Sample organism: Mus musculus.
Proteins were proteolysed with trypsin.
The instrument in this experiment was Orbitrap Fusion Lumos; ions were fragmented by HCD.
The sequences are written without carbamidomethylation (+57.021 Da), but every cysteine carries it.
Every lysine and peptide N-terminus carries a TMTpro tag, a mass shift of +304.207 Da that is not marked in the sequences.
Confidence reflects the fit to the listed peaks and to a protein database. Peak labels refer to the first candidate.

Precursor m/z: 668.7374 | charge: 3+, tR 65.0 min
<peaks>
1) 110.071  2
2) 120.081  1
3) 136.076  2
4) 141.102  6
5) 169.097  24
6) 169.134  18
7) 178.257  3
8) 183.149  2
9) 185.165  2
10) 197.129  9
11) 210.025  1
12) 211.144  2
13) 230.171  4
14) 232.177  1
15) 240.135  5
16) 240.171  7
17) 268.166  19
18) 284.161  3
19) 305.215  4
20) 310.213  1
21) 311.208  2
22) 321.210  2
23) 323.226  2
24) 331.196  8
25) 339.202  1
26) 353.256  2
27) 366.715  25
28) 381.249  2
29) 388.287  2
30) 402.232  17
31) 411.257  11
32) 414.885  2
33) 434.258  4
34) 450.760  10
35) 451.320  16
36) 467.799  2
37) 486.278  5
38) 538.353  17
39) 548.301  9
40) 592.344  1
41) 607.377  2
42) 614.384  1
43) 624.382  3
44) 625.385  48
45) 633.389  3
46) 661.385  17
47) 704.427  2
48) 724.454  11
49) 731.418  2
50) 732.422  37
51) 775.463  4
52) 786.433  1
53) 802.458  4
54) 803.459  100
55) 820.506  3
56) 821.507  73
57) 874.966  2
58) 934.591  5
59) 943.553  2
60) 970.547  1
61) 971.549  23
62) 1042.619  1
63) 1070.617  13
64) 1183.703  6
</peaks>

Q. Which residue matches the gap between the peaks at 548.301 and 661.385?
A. Observed 113.084, residue mass 113.084, matched to leucine or isoleucine (L/I).

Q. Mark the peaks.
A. 141.102 (int(AP-CO)) | 169.097 (int(AP)) | 169.134 (int(PV-CO)) | 183.149 (int(LP-CO)) | 197.129 (int(PV)) | 211.144 (int(LP)) | 240.135 (int(AAP)) | 268.166 (int(PAV)) | 284.161 (int(PVS)) | 305.215 (cleaved tag) | 310.213 (int(VLP)) | 339.202 (int(APAV)) | 381.249 (int(PAVL)) | 411.257 (y5(2+)) | 434.258 (b1) | 451.320 (y1) | 467.799 (y6(2+)) | 538.353 (y2) | 548.301 (b2) | 607.377 (y3-H2O) | 625.385 (y3) | 633.389 (a3) | 661.385 (b3) | 704.427 (a4) | 724.454 (y4) | 732.422 (b4) | 775.463 (a5) | 786.433 (b5-NH3) | 803.459 (b5) | 821.507 (y5) | 934.591 (y6) | 943.553 (a7) | 971.549 (b7) | 1042.619 (a8) | 1070.617 (b8) | 1183.703 (b9)

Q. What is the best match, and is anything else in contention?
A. ENLAAPAVLPVSSK
P(correct): 99%

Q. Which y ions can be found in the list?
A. y1, y2, y3, y4, y5 and y6.